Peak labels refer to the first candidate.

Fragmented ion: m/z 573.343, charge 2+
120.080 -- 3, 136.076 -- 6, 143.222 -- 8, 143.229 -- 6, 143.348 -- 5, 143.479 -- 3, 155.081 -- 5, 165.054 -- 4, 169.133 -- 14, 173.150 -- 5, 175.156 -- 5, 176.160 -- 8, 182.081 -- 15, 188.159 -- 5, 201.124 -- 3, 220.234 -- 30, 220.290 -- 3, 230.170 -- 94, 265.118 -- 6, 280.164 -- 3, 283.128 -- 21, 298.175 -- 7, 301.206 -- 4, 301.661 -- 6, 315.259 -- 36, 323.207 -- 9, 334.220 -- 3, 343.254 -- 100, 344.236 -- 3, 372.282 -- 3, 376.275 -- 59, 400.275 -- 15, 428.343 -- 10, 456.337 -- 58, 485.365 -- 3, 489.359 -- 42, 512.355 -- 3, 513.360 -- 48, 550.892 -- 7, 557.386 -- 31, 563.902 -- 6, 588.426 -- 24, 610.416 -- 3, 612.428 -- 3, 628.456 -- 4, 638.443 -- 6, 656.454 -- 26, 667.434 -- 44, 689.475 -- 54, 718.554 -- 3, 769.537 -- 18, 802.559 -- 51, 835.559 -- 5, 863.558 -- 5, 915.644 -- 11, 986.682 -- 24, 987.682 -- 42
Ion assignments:
imm(Y): 136.076
y(1): 182.081
tag ion: 230.170
y(2)-H2O: 265.118
y(2): 283.128
b(1): 301.206
a(2): 372.282
b(2): 400.275
a(3): 485.365
b(3): 513.360
b(4): 610.416
b(5): 667.434
a(7): 835.559
b(7): 863.558
Assignment: [+229.1629]-AVLPGPVTY (prob. 99%)
Elemental formula: C52[13C]4H89N10[15N]O14 | Theoretical neutral mass: 1144.6695 Da | Cleavages seen: 7 of 8 | Measured neutral mass: 1144.671 Da | Peptide ends: one end was not made by the enzyme

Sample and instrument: Organism(s): Oceanidesulfovibrio marinus. Sample details: run type: fraction series; strain: CS1; material: cells. The digest was prepared with trypsin. Peptides were fragmented with HCD and the spectra were recorded on Q Exactive Plus.